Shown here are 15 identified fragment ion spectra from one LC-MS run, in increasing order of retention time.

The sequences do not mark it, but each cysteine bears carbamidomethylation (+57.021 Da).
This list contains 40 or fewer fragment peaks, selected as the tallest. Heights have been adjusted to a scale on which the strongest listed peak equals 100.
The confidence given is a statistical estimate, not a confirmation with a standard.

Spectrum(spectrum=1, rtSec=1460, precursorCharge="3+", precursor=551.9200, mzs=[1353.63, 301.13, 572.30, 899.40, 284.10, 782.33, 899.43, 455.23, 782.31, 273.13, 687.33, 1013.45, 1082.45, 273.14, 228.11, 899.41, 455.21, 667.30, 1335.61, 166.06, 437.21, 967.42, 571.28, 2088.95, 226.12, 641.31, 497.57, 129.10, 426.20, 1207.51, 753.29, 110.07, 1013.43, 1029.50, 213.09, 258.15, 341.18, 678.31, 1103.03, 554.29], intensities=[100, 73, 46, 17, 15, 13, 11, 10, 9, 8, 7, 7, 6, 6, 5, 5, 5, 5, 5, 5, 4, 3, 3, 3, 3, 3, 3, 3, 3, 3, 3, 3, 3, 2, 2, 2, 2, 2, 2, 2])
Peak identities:
572.30  y6
687.33  y7
899.41  y9
1013.45  y10
571.28  y11(2+)
1353.63  y13
497.57  y14(3+)
301.13  b2
641.31  b5
967.42  b8
1082.45  b9
129.10  y1-H2O
258.15  y2-H2O
554.29  y6-H2O
1335.61  y13-H2O
213.09  PD internal
341.18  PDK internal
426.20  PGAAE internal
455.23  PDKN internal
667.30  PDKNPD internal
110.07  imm(H)
Call: YHPDKNPDDPGAAEK (prob. 0.90)

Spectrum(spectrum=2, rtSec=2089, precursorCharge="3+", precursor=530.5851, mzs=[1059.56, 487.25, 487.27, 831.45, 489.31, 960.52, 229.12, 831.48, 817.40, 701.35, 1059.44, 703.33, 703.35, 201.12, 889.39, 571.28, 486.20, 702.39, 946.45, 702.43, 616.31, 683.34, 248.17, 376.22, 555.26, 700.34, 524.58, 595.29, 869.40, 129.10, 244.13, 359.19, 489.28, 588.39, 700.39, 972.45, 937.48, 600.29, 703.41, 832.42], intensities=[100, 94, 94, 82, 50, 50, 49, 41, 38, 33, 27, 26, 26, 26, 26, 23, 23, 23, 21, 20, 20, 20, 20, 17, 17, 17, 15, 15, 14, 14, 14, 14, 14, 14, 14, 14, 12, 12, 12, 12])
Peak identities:
487.27  y4
244.13  y4(2+)
616.31  y5
703.35  y6
889.39  y8
701.35  b7
972.45  y9-H2O
683.34  b7-H2O
869.40  b9-H2O
524.58  precursor-H2O(3+)
Call: VDNSALTGESEPQSR (prob. 0.90)

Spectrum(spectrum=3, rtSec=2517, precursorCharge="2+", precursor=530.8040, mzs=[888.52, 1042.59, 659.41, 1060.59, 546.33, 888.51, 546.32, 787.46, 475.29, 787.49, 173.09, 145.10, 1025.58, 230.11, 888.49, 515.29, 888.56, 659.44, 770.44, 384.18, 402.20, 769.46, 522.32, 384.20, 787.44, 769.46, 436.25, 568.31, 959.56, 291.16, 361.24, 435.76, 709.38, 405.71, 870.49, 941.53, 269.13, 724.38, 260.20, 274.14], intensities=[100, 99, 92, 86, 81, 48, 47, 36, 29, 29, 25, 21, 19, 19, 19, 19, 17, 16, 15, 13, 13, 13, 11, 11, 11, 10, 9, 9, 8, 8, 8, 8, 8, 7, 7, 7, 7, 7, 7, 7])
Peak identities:
260.20  y2
361.24  y3
475.29  y4
546.32  y5
659.41  y6
787.46  y7
888.51  y8
959.56  y9
173.09  b2
274.14  b3
402.20  b4
515.29  b5
769.46  y7-H2O
770.44  y7-NH3
870.49  y8-H2O
435.76  y8-H2O(2+)
436.25  y8-NH3(2+)
941.53  y9-H2O
384.18  b4-H2O
568.31  b6-H2O
145.10  a2
1060.59  precursor
230.11  TQ internal
Call: TATQIANTLK (prob. 0.99)

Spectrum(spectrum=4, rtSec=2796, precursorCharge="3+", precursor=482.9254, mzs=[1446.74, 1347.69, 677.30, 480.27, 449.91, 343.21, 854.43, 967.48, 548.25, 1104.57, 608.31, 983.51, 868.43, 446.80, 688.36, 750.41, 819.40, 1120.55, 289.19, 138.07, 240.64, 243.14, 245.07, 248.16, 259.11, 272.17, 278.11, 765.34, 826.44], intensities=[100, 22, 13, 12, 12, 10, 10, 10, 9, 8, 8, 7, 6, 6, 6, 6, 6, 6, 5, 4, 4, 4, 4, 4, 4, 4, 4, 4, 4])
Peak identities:
272.17  y2
343.21  y3
480.27  y4
240.64  y4(2+)
983.51  y8
1120.55  y9
1347.69  y12
449.91  y12(3+)
854.43  b8
1104.57  b10
Call: VGGLHNEFIHAPR (prob. 0.99)

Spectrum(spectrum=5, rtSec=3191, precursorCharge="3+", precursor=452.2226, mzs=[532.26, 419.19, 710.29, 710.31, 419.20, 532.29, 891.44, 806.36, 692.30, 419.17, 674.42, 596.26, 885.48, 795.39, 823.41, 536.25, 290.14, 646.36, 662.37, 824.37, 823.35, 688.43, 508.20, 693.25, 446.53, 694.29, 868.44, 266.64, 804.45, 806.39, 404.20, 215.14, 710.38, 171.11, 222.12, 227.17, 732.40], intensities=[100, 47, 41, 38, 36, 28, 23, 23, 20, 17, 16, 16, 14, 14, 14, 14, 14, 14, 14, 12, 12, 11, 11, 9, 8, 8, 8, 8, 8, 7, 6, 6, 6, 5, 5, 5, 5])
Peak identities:
419.19  y3
532.26  y4
266.64  y4(2+)
596.26  b6
710.31  b7
508.20  b5-NH3
692.30  b7-H2O
806.36  b8-NH3
227.17  IL internal
Call: QAHGMANILEDR (prob. 0.90)

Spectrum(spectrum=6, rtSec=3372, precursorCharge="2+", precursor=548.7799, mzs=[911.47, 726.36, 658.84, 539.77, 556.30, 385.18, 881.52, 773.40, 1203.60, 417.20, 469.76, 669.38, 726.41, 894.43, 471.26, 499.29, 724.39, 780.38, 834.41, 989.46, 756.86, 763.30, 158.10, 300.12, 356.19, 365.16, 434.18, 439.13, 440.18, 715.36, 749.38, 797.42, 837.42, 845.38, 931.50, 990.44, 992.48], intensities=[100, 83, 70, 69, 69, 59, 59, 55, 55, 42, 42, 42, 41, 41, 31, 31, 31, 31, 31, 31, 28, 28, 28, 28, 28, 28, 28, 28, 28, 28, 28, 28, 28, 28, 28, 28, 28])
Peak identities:
556.30  y4
669.38  y5
797.42  y7
911.47  y8
539.77  precursor-H2O(2+)
356.19  NAGI internal
Call: NANAGIFYAR (prob. 0.90)

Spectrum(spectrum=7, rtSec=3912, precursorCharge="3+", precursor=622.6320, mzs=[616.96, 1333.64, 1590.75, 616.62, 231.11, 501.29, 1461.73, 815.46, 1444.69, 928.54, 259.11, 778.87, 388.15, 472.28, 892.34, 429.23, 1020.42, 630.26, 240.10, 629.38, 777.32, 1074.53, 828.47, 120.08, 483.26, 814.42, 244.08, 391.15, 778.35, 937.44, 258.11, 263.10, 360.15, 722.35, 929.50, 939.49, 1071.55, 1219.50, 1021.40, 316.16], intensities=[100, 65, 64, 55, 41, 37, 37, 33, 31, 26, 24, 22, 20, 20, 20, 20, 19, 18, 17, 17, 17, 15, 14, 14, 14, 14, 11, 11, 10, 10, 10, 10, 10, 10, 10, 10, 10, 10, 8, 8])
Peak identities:
501.29  y4
629.38  y5
828.47  y7
1071.55  y9
1333.64  y11
1461.73  y12
1590.75  y13
939.49  y8-NH3
1444.69  y12-NH3
722.35  y12-H2O(2+)
259.11  b2-NH3
388.15  b3-NH3
630.26  b5-H2O
777.32  b6-H2O
892.34  b7-H2O
1020.42  b8-H2O
1021.40  b8-NH3
1219.50  b10-H2O
616.62  precursor-H2O(3+)
616.96  precursor-NH3(3+)
263.10  DF internal
Call: QFEQDFDQAQKPWAK (prob. 0.99)

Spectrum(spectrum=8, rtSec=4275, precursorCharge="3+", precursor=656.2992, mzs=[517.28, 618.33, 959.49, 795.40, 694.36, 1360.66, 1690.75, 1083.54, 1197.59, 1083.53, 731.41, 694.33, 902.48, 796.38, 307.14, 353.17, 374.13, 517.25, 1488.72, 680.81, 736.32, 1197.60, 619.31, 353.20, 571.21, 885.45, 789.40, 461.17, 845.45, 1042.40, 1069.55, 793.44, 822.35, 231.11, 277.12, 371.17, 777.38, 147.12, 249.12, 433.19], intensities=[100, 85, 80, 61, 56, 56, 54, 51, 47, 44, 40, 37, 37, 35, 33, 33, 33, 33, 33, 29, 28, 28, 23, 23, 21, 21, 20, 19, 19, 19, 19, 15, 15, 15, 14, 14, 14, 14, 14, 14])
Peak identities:
147.12  y1
885.45  y7
1083.54  y9
1197.59  y10
1360.66  y11
1488.72  y12
1690.75  y14
277.12  b2
374.13  b3-H2O
461.17  b4-H2O
249.12  a2
Call: EFDSQYNPTWHCVVGK (prob. 0.90)

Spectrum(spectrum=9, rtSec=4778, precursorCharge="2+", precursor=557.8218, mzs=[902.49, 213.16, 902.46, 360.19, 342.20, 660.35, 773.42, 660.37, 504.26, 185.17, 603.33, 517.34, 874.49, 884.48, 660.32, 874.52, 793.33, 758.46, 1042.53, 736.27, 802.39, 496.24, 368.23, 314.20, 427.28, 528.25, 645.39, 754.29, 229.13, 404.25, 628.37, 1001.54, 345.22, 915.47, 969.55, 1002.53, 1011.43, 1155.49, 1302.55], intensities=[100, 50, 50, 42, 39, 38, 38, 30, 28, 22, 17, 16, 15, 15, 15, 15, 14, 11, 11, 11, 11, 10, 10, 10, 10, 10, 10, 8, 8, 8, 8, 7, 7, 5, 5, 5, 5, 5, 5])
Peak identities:
504.26  y4
603.33  y5
660.35  y6
902.49  y8
1001.54  y9
213.16  b2
342.20  b3
884.48  y8-H2O
185.17  a2
Call: LVELGVDIEK (prob. 0.99)

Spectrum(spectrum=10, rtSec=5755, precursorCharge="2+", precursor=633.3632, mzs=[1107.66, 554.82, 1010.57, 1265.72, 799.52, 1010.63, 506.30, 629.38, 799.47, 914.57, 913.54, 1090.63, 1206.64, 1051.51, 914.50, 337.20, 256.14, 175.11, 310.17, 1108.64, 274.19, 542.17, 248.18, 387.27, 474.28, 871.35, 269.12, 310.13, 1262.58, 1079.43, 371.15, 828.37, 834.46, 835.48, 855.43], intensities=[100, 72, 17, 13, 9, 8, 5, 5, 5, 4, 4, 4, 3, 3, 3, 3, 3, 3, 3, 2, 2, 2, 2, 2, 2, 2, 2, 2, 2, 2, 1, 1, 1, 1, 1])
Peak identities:
274.19  y2
387.27  y3
799.52  y7
913.54  y8
1107.66  y10
1090.63  y10-NH3
1265.72  precursor
Call: SAPPNGIELLVR (prob. 0.90)

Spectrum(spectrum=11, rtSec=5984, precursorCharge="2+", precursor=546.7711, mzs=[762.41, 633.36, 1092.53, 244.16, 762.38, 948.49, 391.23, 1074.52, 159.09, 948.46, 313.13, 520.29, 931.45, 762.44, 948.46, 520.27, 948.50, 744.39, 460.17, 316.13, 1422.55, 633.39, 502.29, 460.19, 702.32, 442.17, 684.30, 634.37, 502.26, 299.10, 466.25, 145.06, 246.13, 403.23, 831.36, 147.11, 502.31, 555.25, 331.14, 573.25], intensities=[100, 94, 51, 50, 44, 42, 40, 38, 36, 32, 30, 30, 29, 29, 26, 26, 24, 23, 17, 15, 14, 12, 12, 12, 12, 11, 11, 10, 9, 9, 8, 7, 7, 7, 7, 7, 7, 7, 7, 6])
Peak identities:
147.11  y1
244.16  y2
391.23  y3
520.27  y4
633.36  y5
762.41  y6
948.49  y7
145.06  b2
331.14  b3
702.32  b6
502.26  y4-H2O
744.39  y6-H2O
931.45  y7-NH3
313.13  b3-H2O
442.17  b4-H2O
555.25  b5-H2O
684.30  b6-H2O
831.36  b7-H2O
1092.53  precursor
159.09  imm(W)
Call: GSWEIEFPK (prob. 0.99)

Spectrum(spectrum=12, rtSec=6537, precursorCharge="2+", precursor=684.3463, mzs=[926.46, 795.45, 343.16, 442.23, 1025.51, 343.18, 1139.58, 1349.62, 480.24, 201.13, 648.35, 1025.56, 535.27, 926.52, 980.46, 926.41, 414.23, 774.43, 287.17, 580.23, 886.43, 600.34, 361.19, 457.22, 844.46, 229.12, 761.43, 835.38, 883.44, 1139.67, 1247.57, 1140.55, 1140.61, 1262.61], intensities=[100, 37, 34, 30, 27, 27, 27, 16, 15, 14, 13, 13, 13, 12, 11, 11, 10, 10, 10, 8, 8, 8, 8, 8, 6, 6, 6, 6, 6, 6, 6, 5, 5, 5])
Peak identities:
535.27  y5
648.35  y6
926.46  y8
1025.51  y9
1139.58  y10
229.12  b2
343.16  b3
442.23  b4
287.17  y3-H2O
201.13  a2
Call: DLNVMFIETSAK (prob. 0.90)

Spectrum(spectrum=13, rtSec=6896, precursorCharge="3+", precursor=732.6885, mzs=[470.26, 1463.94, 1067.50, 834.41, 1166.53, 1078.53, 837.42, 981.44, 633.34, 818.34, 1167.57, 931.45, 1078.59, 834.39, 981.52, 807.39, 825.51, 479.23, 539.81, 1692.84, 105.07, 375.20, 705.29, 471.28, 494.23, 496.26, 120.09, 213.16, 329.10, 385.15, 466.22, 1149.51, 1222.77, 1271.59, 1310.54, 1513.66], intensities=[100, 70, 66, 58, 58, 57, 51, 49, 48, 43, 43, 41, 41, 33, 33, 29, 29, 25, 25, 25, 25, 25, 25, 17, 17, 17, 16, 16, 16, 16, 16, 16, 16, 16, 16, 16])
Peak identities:
470.26  y4
834.39  y7
981.44  y8
1166.53  y10
818.34  b8
1149.51  y10-NH3
Call: LSSSDVDNLVANFSNYPPEK (prob. 0.90)

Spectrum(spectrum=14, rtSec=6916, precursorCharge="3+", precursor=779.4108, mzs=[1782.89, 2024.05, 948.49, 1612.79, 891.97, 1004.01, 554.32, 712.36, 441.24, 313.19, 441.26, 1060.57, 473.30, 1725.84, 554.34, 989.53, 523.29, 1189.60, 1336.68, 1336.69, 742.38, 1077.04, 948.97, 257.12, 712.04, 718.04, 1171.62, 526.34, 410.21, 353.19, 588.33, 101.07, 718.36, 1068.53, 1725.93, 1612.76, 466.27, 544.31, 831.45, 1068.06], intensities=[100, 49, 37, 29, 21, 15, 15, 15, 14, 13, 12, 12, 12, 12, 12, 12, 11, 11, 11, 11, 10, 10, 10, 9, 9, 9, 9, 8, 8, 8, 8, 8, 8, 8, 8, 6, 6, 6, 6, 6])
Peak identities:
473.30  y4
588.33  y5
831.45  y7
989.53  y9
1060.57  y10
1189.60  y11
1336.68  y12
742.38  y13(2+)
1612.79  y14
1725.84  y15
1782.89  y16
948.49  y17(2+)
2024.05  y18
313.19  b3
441.24  b4
554.32  b5
1171.62  y11-H2O
1004.01  y18-NH3(2+)
257.12  QQ internal
101.07  imm(Q)
Call: LAQQLGLEFFEASAKDDINVK (prob. 0.99)

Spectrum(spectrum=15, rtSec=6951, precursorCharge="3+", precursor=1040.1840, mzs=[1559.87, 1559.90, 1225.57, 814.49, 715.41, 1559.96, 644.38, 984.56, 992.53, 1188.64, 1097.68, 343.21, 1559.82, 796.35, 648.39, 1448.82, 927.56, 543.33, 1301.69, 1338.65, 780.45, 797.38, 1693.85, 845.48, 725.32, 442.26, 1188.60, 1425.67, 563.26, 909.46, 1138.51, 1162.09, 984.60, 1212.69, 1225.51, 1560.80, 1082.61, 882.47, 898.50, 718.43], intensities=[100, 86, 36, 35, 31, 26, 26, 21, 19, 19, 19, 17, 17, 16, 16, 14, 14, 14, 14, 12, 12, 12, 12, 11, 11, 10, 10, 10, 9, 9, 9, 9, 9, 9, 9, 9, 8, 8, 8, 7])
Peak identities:
725.32  y6
796.35  y7
909.46  y8
1138.51  y10
1225.57  y11
1338.65  y12
1425.67  y13
648.39  b6
992.53  b9
1188.64  b11
1448.82  b13
1693.85  b15
1162.09  b21(2+)
845.48  b8-H2O
1188.60  b22-H2O(2+)
Call: HQIGLVSQEPVLFNMSISDNIAYGDNTR (prob. 0.90)

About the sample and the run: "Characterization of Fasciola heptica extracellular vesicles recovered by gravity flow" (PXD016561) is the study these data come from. Sample source (organism): Fasciola hepatica. Experimental condition: material: extracellular vesicles from excretory-secretory products; time: adult stage, 5 h culture; extract: gravity flow dialysis isolation. enzyme=trypsin.